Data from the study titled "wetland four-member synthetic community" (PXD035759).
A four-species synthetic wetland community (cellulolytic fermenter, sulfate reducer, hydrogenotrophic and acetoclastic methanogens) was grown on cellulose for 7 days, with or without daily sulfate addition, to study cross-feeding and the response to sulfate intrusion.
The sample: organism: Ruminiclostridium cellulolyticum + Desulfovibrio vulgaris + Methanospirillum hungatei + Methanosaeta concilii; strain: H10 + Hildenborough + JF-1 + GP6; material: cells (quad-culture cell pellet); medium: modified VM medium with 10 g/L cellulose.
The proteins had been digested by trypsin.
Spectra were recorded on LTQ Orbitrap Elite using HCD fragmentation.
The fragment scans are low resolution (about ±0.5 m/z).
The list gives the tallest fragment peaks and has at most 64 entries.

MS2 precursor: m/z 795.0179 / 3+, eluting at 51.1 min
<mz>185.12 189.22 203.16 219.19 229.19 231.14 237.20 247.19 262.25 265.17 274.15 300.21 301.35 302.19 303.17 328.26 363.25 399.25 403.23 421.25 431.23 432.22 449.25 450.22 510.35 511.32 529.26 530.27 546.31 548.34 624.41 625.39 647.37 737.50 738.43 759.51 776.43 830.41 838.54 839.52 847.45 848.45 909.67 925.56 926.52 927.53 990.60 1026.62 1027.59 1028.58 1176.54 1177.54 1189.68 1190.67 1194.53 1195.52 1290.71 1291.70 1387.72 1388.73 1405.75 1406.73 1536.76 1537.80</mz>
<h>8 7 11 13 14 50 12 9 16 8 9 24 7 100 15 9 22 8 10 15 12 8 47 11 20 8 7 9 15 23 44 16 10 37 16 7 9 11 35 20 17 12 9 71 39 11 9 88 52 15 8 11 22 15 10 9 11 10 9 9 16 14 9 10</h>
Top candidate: DDAFVNNAMDTYTSTLNFTDK
P(correct): 0.99
Monoisotopic mass: 2382.0322 Da; Error: -0.1 ppm; Matched intensity: 82%; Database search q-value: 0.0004; Protein match: SLH domain-containing protein (Ccel_3398, B8I1Q1); Order taken from the database: D20-K21
Peak assignments:
mz,ion
302.19,b3
1026.62,y9
925.56,y8
1027.59,y9 13C
231.14,b2
449.25,b4
624.41,y5
926.52,y8 13C
737.50,y6
838.54,y7
548.34,b5
363.25,y3
1189.68,y10
839.52,y7 13C
510.35,y4
847.45,b8
625.39,y5 13C
1405.75,y12
262.25,y2
738.43,y6 13C
1190.67,y10 13C
421.25,a4
1406.73,y12 13C
848.45,b8 13C
431.23,b4-H2O
1177.54,b11-NH3
830.41,b8-NH3
203.16,a2
450.22,b4 13C
1290.71,y11
1291.70,y11 13C
1194.53,b11
1537.80,y13 13C
1387.72,y12-H2O
274.15,a3
1536.76,y13
776.43,b7
909.67,y16-H2O^2
1195.52,b11 13C
530.27,b5-H2O
1388.73,y12-H2O 13C
1176.54,b11-H2O
511.32,y4 13C
759.51,b7-NH3